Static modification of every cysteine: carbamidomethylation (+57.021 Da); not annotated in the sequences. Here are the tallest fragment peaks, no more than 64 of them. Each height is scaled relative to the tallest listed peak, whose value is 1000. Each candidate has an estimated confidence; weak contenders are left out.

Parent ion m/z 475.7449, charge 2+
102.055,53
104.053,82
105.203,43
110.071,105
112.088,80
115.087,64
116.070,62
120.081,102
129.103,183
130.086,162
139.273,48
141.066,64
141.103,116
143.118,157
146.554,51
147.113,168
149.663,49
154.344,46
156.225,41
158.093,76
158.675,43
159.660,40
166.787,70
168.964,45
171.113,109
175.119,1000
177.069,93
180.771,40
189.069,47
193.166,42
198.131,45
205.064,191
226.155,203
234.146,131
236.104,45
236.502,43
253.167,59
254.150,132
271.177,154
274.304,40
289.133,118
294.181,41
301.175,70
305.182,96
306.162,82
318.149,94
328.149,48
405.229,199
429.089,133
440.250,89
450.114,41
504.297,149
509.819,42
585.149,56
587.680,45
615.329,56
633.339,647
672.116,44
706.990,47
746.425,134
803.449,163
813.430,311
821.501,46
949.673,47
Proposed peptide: M(ox)GIEVVMR (confidence 99%)
Mods: oxidation on M1
Molecular formula: C39H71N11O12S2
Mass error: +2.9 ppm
Bond coverage: 7 of 7
Taxon: Homo sapiens
Explained peaks: Imm-E = 102.055 | Imm-M = 104.053 | Imm-R-NH3 = 112.088 | b2-CH4SO = 141.066 | int. GI-CO = 143.118 | y1-NH3 = 158.093 | int. GI = 171.113 | y1 = 175.119 | a2 = 177.069 | b2 = 205.064 | b3-CH4SO = 254.150 | y2-NH3 = 289.133 | y2 = 306.162 | b3 = 318.149 | y3 = 405.229 | y4 = 504.297 | y5-H2O = 615.329 | y5 = 633.339 | y6 = 746.425 | y7 = 803.449

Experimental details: The biological material was derived from Homo sapiens. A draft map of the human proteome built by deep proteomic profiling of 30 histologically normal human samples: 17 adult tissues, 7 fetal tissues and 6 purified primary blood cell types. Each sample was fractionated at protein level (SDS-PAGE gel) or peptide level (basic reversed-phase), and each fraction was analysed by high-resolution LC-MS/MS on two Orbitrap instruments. Experimental condition: clinical group: histologically normal; time: adult; material: platelets; extract: basic reversed-phase peptide fractionation; method: basic reversed-phase fractionation, LTQ Orbitrap Velos; fraction: 25. The proteins had been digested by trypsin. The method of fragmentation was HCD.